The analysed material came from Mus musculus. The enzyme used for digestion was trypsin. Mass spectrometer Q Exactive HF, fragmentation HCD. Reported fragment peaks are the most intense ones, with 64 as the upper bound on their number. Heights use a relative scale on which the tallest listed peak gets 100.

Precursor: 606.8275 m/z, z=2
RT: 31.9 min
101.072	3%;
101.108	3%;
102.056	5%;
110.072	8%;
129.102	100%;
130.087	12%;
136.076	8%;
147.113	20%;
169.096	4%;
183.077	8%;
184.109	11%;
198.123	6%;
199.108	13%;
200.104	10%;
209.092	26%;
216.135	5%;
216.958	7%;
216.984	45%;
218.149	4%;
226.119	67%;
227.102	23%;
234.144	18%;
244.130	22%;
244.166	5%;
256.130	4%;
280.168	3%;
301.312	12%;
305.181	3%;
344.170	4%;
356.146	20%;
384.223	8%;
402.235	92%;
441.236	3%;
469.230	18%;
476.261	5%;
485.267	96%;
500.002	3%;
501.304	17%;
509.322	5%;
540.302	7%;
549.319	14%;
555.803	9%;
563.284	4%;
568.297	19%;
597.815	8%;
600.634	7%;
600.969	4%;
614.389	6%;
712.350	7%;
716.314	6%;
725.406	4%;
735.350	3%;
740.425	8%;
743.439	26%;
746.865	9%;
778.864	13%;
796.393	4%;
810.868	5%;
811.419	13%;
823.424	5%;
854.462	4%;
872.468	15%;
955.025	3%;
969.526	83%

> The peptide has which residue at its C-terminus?
Lysine, written K.

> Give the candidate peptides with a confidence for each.
- DKPEEIVPASK (0.99)

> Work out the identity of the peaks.
imm(K) at 101.11, imm(E) at 102.06, y1-H2O at 129.10, y1-NH3 at 130.09, y1 at 147.11, PA internal at 169.10, a2 at 216.14, b2-H2O at 226.12, b2-NH3 at 227.10, y2 at 234.14, b2 at 244.13, PAS internal at 256.13, y3 at 305.18, PEE internal at 356.15, y4-H2O at 384.22, y4 at 402.24, PEEI internal at 469.23, y9-H2O^2+ at 476.26, y9^2+ at 485.27, y5 at 501.30, y10-H2O^2+ at 540.30, y10^2+ at 549.32, PEEIV internal at 568.30, precursor-H2O^2+ at 597.82, y6 at 614.39, b6 at 712.35, y7 at 743.44, b7 at 811.42, y8-H2O at 854.46, y8 at 872.47, y9 at 969.53

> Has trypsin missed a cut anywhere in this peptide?
No site was missed.

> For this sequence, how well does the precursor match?
The m/z calculates to 606.8272, so the error is +0.6 ppm.